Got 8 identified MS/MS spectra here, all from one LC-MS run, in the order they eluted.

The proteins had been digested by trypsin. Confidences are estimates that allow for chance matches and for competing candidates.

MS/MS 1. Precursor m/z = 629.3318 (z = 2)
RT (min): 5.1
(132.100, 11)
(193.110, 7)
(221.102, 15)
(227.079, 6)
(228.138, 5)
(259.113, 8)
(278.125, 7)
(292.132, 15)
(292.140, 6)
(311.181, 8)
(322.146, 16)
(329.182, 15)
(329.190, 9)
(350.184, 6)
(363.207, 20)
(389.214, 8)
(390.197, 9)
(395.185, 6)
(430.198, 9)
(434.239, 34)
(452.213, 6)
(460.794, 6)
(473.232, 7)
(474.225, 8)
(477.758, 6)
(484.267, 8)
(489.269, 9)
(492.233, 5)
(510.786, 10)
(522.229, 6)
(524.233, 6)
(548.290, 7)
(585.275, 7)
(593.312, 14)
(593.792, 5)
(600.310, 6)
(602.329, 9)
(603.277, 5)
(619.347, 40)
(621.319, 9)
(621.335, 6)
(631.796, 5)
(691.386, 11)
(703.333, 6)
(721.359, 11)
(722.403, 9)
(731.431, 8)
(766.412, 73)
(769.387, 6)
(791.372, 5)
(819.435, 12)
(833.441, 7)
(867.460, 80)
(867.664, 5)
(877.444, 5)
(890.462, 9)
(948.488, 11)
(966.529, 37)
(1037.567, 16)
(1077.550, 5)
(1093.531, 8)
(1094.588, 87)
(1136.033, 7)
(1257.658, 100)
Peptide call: YGAVTFTKNEK
Chance of being right: 0.99
Peak annotations:
(132.100, 11) = ?
(193.110, 7) = ?
(221.102, 15) = ?
(227.079, 6) = ?
(228.138, 5) = ?
(259.113, 8) = ?
(278.125, 7) = ?
(292.132, 15) = b(3)
(292.140, 6) = ?
(311.181, 8) = ?
(322.146, 16) = ?
(329.182, 15) = internal-GAVT
(329.190, 9) = ?
(350.184, 6) = ?
(363.207, 20) = ?
(389.214, 8) = ?
(390.197, 9) = y(3)
(395.185, 6) = ?
(430.198, 9) = ?
(434.239, 34) = y(7)^2+
(452.213, 6) = ?
(460.794, 6) = ?
(473.232, 7) = ?
(474.225, 8) = ?
(477.758, 6) = ?
(484.267, 8) = ?
(489.269, 9) = ?
(492.233, 5) = ?
(510.786, 10) = ?
(522.229, 6) = ?
(524.233, 6) = ?
(548.290, 7) = ?
(585.275, 7) = ?
(593.312, 14) = ?
(593.792, 5) = ?
(600.310, 6) = ?
(602.329, 9) = ?
(603.277, 5) = ?
(619.347, 40) = y(5)
(621.319, 9) = ?
(621.335, 6) = ?
(631.796, 5) = ?
(691.386, 11) = ?
(703.333, 6) = ?
(721.359, 11) = ?
(722.403, 9) = ?
(731.431, 8) = ?
(766.412, 73) = y(6)
(769.387, 6) = ?
(791.372, 5) = ?
(819.435, 12) = ?
(833.441, 7) = ?
(867.460, 80) = y(7)
(867.664, 5) = ?
(877.444, 5) = ?
(890.462, 9) = ?
(948.488, 11) = ?
(966.529, 37) = y(8)
(1037.567, 16) = y(9)
(1077.550, 5) = ?
(1093.531, 8) = b(10)-H2O
(1094.588, 87) = y(10)
(1136.033, 7) = ?
(1257.658, 100) = precursor

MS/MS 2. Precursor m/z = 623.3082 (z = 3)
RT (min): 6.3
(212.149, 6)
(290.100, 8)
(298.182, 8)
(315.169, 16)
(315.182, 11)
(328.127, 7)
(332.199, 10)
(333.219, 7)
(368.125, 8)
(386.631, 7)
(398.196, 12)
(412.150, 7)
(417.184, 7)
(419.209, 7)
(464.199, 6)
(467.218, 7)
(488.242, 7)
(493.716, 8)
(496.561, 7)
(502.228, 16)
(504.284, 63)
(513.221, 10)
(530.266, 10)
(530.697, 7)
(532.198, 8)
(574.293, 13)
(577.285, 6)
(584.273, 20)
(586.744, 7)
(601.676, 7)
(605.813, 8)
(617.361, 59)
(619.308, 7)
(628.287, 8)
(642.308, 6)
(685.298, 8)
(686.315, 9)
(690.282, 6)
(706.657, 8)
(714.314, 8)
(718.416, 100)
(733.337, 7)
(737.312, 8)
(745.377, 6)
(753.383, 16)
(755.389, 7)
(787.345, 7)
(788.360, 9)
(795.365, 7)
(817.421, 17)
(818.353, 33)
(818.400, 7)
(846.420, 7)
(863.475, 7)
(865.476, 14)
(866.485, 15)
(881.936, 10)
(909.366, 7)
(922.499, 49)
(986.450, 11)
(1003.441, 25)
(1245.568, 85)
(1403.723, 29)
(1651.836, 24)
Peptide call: SEETKENQGFTLTAQGK
Chance of being right: 0.99
Peak annotations:
(212.149, 6) = ?
(290.100, 8) = ?
(298.182, 8) = ?
(315.169, 16) = y(3)-NH3
(315.182, 11) = ?
(328.127, 7) = ?
(332.199, 10) = y(3)
(333.219, 7) = ?
(368.125, 8) = ?
(386.631, 7) = ?
(398.196, 12) = ?
(412.150, 7) = ?
(417.184, 7) = ?
(419.209, 7) = ?
(464.199, 6) = ?
(467.218, 7) = ?
(488.242, 7) = ?
(493.716, 8) = b(9)-NH3^2+
(496.561, 7) = ?
(502.228, 16) = b(9)^2+
(504.284, 63) = y(5)
(513.221, 10) = ?
(530.266, 10) = ?
(530.697, 7) = ?
(532.198, 8) = ?
(574.293, 13) = y(11)-NH3^2+
(577.285, 6) = ?
(584.273, 20) = ?
(586.744, 7) = ?
(601.676, 7) = ?
(605.813, 8) = ?
(617.361, 59) = y(6)
(619.308, 7) = ?
(628.287, 8) = ?
(642.308, 6) = ?
(685.298, 8) = ?
(686.315, 9) = ?
(690.282, 6) = ?
(706.657, 8) = ?
(714.314, 8) = ?
(718.416, 100) = y(7)
(733.337, 7) = b(13)^2+
(737.312, 8) = ?
(745.377, 6) = ?
(753.383, 16) = y(14)-NH3^2+
(755.389, 7) = ?
(787.345, 7) = ?
(788.360, 9) = ?
(795.365, 7) = ?
(817.421, 17) = y(15)-H2O^2+
(818.353, 33) = b(7)
(818.400, 7) = ?
(846.420, 7) = ?
(863.475, 7) = ?
(865.476, 14) = y(8)
(866.485, 15) = y(8) isotope
(881.936, 10) = y(16)-H2O^2+
(909.366, 7) = ?
(922.499, 49) = y(9)
(986.450, 11) = ?
(1003.441, 25) = b(9)
(1245.568, 85) = ?
(1403.723, 29) = y(13)-H2O
(1651.836, 24) = y(15)

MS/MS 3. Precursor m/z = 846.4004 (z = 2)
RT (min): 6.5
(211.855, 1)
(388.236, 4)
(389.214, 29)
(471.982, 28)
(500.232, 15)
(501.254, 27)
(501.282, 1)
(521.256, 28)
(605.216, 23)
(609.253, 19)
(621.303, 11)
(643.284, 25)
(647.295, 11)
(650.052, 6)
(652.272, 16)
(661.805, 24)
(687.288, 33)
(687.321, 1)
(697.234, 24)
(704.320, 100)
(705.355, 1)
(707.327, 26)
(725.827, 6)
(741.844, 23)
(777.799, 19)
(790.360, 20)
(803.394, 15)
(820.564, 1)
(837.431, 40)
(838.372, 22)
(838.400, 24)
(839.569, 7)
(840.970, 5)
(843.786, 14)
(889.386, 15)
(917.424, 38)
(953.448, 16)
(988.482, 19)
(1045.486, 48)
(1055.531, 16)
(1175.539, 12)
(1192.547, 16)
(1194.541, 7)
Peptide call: IEEQFQNVGNQEEK
Chance of being right: 0.90
Peak annotations:
(211.855, 1) = ?
(388.236, 4) = ?
(389.214, 29) = ?
(471.982, 28) = ?
(500.232, 15) = b(4)
(501.254, 27) = ?
(501.282, 1) = ?
(521.256, 28) = ?
(605.216, 23) = ?
(609.253, 19) = ?
(621.303, 11) = ?
(643.284, 25) = ?
(647.295, 11) = b(5)
(650.052, 6) = ?
(652.272, 16) = ?
(661.805, 24) = ?
(687.288, 33) = y(6)-NH3
(687.321, 1) = ?
(697.234, 24) = ?
(704.320, 100) = y(6)
(705.355, 1) = ?
(707.327, 26) = ?
(725.827, 6) = ?
(741.844, 23) = ?
(777.799, 19) = ?
(790.360, 20) = ?
(803.394, 15) = y(7)
(820.564, 1) = ?
(837.431, 40) = ?
(838.372, 22) = ?
(838.400, 24) = ?
(839.569, 7) = ?
(840.970, 5) = ?
(843.786, 14) = ?
(889.386, 15) = b(7)
(917.424, 38) = y(8)
(953.448, 16) = ?
(988.482, 19) = b(8)
(1045.486, 48) = b(9)
(1055.531, 16) = ?
(1175.539, 12) = y(10)-NH3
(1192.547, 16) = y(10)
(1194.541, 7) = ?

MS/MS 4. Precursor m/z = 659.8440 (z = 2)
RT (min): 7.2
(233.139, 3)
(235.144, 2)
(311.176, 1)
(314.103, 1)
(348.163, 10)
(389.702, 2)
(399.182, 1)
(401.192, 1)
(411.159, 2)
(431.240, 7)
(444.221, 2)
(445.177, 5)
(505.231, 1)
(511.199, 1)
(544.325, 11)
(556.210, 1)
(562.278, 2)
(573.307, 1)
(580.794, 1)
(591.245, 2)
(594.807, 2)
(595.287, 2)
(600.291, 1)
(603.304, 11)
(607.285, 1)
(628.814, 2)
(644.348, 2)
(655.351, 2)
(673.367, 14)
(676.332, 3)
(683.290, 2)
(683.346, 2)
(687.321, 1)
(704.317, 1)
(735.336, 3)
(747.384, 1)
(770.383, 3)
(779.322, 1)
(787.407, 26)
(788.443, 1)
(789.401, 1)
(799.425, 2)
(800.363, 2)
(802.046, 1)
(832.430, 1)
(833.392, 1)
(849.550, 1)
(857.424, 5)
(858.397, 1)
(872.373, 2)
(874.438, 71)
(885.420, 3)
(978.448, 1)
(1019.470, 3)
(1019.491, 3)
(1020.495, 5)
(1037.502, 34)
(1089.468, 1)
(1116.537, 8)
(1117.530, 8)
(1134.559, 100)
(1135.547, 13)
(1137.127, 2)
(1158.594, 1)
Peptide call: LAPYSNELQQR
Chance of being right: 0.99
Peak annotations:
(233.139, 3) = ?
(235.144, 2) = ?
(311.176, 1) = ?
(314.103, 1) = ?
(348.163, 10) = ?
(389.702, 2) = ?
(399.182, 1) = ?
(401.192, 1) = ?
(411.159, 2) = ?
(431.240, 7) = y(3)
(444.221, 2) = ?
(445.177, 5) = ?
(505.231, 1) = ?
(511.199, 1) = ?
(544.325, 11) = y(4)
(556.210, 1) = ?
(562.278, 2) = ?
(573.307, 1) = ?
(580.794, 1) = ?
(591.245, 2) = internal-PYSNE
(594.807, 2) = ?
(595.287, 2) = ?
(600.291, 1) = ?
(603.304, 11) = y(10)^2+
(607.285, 1) = ?
(628.814, 2) = ?
(644.348, 2) = ?
(655.351, 2) = y(5)-H2O
(673.367, 14) = y(5)
(676.332, 3) = ?
(683.290, 2) = ?
(683.346, 2) = ?
(687.321, 1) = ?
(704.317, 1) = ?
(735.336, 3) = ?
(747.384, 1) = ?
(770.383, 3) = y(6)-NH3
(779.322, 1) = ?
(787.407, 26) = y(6)
(788.443, 1) = ?
(789.401, 1) = ?
(799.425, 2) = ?
(800.363, 2) = ?
(802.046, 1) = ?
(832.430, 1) = ?
(833.392, 1) = ?
(849.550, 1) = ?
(857.424, 5) = y(7)-NH3
(858.397, 1) = ?
(872.373, 2) = ?
(874.438, 71) = y(7)
(885.420, 3) = ?
(978.448, 1) = ?
(1019.470, 3) = ?
(1019.491, 3) = y(8)-H2O
(1020.495, 5) = y(8)-NH3
(1037.502, 34) = y(8)
(1089.468, 1) = ?
(1116.537, 8) = y(9)-H2O
(1117.530, 8) = y(9)-NH3
(1134.559, 100) = y(9)
(1135.547, 13) = ?
(1137.127, 2) = ?
(1158.594, 1) = ?

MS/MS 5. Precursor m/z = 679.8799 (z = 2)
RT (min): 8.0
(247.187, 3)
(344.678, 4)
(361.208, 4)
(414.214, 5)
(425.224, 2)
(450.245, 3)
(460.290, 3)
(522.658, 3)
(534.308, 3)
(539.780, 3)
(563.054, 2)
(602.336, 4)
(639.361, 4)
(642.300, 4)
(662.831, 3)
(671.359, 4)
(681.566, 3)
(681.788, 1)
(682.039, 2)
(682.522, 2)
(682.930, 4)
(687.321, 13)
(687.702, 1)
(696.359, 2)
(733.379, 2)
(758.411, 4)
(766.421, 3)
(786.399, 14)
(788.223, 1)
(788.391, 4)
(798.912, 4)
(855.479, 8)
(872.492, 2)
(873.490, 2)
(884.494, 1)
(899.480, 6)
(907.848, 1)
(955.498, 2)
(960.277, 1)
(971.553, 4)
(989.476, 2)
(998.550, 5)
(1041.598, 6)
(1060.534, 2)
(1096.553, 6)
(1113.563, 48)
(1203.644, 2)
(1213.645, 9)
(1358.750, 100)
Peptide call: RPTSNMVIVDVK
Chance of being right: 0.90
Peak annotations:
(247.187, 3) = ?
(344.678, 4) = ?
(361.208, 4) = y(3)
(414.214, 5) = ?
(425.224, 2) = ?
(450.245, 3) = b(8)^2+
(460.290, 3) = ?
(522.658, 3) = ?
(534.308, 3) = ?
(539.780, 3) = ?
(563.054, 2) = ?
(602.336, 4) = ?
(639.361, 4) = ?
(642.300, 4) = ?
(662.831, 3) = ?
(671.359, 4) = precursor-NH3^2+
(681.566, 3) = ?
(681.788, 1) = ?
(682.039, 2) = ?
(682.522, 2) = ?
(682.930, 4) = ?
(687.321, 13) = b(6)
(687.702, 1) = ?
(696.359, 2) = ?
(733.379, 2) = ?
(758.411, 4) = ?
(766.421, 3) = ?
(786.399, 14) = b(7)
(788.223, 1) = ?
(788.391, 4) = ?
(798.912, 4) = ?
(855.479, 8) = ?
(872.492, 2) = ?
(873.490, 2) = ?
(884.494, 1) = ?
(899.480, 6) = b(8)
(907.848, 1) = ?
(955.498, 2) = ?
(960.277, 1) = ?
(971.553, 4) = ?
(989.476, 2) = ?
(998.550, 5) = b(9)
(1041.598, 6) = ?
(1060.534, 2) = ?
(1096.553, 6) = b(10)-NH3
(1113.563, 48) = b(10)
(1203.644, 2) = ?
(1213.645, 9) = ?
(1358.750, 100) = precursor

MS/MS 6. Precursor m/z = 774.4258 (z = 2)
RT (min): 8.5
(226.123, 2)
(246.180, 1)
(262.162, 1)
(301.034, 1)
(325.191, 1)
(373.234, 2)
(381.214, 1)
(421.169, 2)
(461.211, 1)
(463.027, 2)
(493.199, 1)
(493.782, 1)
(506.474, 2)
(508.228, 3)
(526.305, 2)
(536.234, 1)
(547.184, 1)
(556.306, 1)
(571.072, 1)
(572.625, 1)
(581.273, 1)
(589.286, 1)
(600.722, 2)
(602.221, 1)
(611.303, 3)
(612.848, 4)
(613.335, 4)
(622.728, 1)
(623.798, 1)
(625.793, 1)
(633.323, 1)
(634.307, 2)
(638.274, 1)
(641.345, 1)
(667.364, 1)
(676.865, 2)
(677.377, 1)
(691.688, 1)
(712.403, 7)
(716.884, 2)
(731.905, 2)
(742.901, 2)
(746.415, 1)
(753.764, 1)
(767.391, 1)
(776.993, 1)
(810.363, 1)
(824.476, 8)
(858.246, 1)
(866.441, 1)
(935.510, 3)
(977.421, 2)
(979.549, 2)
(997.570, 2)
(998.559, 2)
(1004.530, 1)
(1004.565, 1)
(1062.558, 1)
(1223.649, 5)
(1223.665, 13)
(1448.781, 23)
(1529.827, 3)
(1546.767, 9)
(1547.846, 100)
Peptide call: VPQPETAIVSGPQPK
Chance of being right: 0.90
Peak annotations:
(226.123, 2) = ?
(246.180, 1) = ?
(262.162, 1) = ?
(301.034, 1) = ?
(325.191, 1) = b(3)
(373.234, 2) = ?
(381.214, 1) = ?
(421.169, 2) = ?
(461.211, 1) = ?
(463.027, 2) = ?
(493.199, 1) = ?
(493.782, 1) = ?
(506.474, 2) = ?
(508.228, 3) = ?
(526.305, 2) = y(5)
(536.234, 1) = ?
(547.184, 1) = ?
(556.306, 1) = ?
(571.072, 1) = ?
(572.625, 1) = ?
(581.273, 1) = ?
(589.286, 1) = ?
(600.722, 2) = ?
(602.221, 1) = ?
(611.303, 3) = ?
(612.848, 4) = ?
(613.335, 4) = y(6)
(622.728, 1) = ?
(623.798, 1) = ?
(625.793, 1) = ?
(633.323, 1) = ?
(634.307, 2) = ?
(638.274, 1) = ?
(641.345, 1) = ?
(667.364, 1) = y(13)-H2O^2+
(676.865, 2) = ?
(677.377, 1) = ?
(691.688, 1) = ?
(712.403, 7) = y(7)
(716.884, 2) = ?
(731.905, 2) = ?
(742.901, 2) = ?
(746.415, 1) = ?
(753.764, 1) = ?
(767.391, 1) = ?
(776.993, 1) = ?
(810.363, 1) = ?
(824.476, 8) = ?
(858.246, 1) = ?
(866.441, 1) = ?
(935.510, 3) = b(9)
(977.421, 2) = ?
(979.549, 2) = y(10)-H2O
(997.570, 2) = y(10)
(998.559, 2) = ?
(1004.530, 1) = b(10)-H2O
(1004.565, 1) = ?
(1062.558, 1) = b(11)-NH3
(1223.649, 5) = ?
(1223.665, 13) = y(12)
(1448.781, 23) = y(14)
(1529.827, 3) = ?
(1546.767, 9) = ?
(1547.846, 100) = precursor

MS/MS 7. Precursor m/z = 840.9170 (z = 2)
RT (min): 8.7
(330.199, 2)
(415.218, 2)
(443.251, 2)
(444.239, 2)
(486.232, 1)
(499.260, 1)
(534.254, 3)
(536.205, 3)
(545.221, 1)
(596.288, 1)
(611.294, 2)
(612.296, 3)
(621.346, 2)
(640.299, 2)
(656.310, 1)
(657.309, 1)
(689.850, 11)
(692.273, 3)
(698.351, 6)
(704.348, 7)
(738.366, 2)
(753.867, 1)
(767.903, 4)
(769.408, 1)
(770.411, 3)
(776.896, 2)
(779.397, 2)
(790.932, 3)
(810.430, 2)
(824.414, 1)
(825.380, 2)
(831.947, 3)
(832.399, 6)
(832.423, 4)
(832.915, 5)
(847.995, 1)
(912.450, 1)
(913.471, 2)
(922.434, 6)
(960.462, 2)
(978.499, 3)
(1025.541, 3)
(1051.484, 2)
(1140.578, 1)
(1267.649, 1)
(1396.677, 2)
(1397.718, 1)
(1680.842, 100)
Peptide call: WVQQNIAHFGGNPGR
Chance of being right: 0.90
Peak annotations:
(330.199, 2) = ?
(415.218, 2) = ?
(443.251, 2) = ?
(444.239, 2) = ?
(486.232, 1) = ?
(499.260, 1) = ?
(534.254, 3) = ?
(536.205, 3) = ?
(545.221, 1) = ?
(596.288, 1) = ?
(611.294, 2) = b(11)-NH3^2+
(612.296, 3) = ?
(621.346, 2) = ?
(640.299, 2) = ?
(656.310, 1) = b(5)
(657.309, 1) = ?
(689.850, 11) = y(13)-NH3^2+
(692.273, 3) = ?
(698.351, 6) = y(13)^2+
(704.348, 7) = y(7)
(738.366, 2) = ?
(753.867, 1) = b(14)^2+
(767.903, 4) = ?
(769.408, 1) = b(6)
(770.411, 3) = ?
(776.896, 2) = ?
(779.397, 2) = ?
(790.932, 3) = ?
(810.430, 2) = ?
(824.414, 1) = ?
(825.380, 2) = ?
(831.947, 3) = ?
(832.399, 6) = precursor-NH3^2+
(832.423, 4) = ?
(832.915, 5) = ?
(847.995, 1) = ?
(912.450, 1) = y(9)
(913.471, 2) = ?
(922.434, 6) = ?
(960.462, 2) = b(8)-NH3
(978.499, 3) = ?
(1025.541, 3) = y(10)
(1051.484, 2) = ?
(1140.578, 1) = ?
(1267.649, 1) = y(12)
(1396.677, 2) = ?
(1397.718, 1) = ?
(1680.842, 100) = precursor

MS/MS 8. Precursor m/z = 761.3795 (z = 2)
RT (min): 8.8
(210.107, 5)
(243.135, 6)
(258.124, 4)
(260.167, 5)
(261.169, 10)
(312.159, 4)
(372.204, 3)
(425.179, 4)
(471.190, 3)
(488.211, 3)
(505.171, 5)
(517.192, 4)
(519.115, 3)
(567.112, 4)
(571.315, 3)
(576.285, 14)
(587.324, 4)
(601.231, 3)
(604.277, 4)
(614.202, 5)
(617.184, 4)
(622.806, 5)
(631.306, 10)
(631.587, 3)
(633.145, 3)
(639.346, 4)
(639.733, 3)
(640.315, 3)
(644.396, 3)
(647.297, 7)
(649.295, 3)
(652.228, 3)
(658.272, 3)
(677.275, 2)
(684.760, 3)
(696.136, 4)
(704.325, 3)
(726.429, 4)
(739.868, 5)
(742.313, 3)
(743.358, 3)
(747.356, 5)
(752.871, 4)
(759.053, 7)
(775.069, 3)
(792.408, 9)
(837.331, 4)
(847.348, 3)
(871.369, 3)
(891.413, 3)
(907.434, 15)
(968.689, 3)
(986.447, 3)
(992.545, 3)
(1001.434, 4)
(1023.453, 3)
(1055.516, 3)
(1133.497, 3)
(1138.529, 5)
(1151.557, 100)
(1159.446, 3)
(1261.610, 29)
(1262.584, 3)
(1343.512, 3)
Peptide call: LEQPFDSTETINK
Chance of being right: 0.90
Peak annotations:
(210.107, 5) = ?
(243.135, 6) = b(2)
(258.124, 4) = ?
(260.167, 5) = ?
(261.169, 10) = ?
(312.159, 4) = ?
(372.204, 3) = ?
(425.179, 4) = ?
(471.190, 3) = ?
(488.211, 3) = ?
(505.171, 5) = ?
(517.192, 4) = ?
(519.115, 3) = ?
(567.112, 4) = ?
(571.315, 3) = ?
(576.285, 14) = y(10)^2+
(587.324, 4) = ?
(601.231, 3) = ?
(604.277, 4) = ?
(614.202, 5) = ?
(617.184, 4) = ?
(622.806, 5) = ?
(631.306, 10) = y(11)-H2O^2+
(631.587, 3) = ?
(633.145, 3) = ?
(639.346, 4) = ?
(639.733, 3) = ?
(640.315, 3) = y(11)^2+
(644.396, 3) = ?
(647.297, 7) = ?
(649.295, 3) = ?
(652.228, 3) = ?
(658.272, 3) = ?
(677.275, 2) = ?
(684.760, 3) = ?
(696.136, 4) = ?
(704.325, 3) = ?
(726.429, 4) = ?
(739.868, 5) = ?
(742.313, 3) = ?
(743.358, 3) = ?
(747.356, 5) = ?
(752.871, 4) = precursor-NH3^2+
(759.053, 7) = ?
(775.069, 3) = ?
(792.408, 9) = y(7)
(837.331, 4) = ?
(847.348, 3) = ?
(871.369, 3) = ?
(891.413, 3) = ?
(907.434, 15) = y(8)
(968.689, 3) = ?
(986.447, 3) = ?
(992.545, 3) = ?
(1001.434, 4) = ?
(1023.453, 3) = ?
(1055.516, 3) = ?
(1133.497, 3) = ?
(1138.529, 5) = ?
(1151.557, 100) = y(10)
(1159.446, 3) = ?
(1261.610, 29) = b(11)
(1262.584, 3) = y(11)-NH3
(1343.512, 3) = ?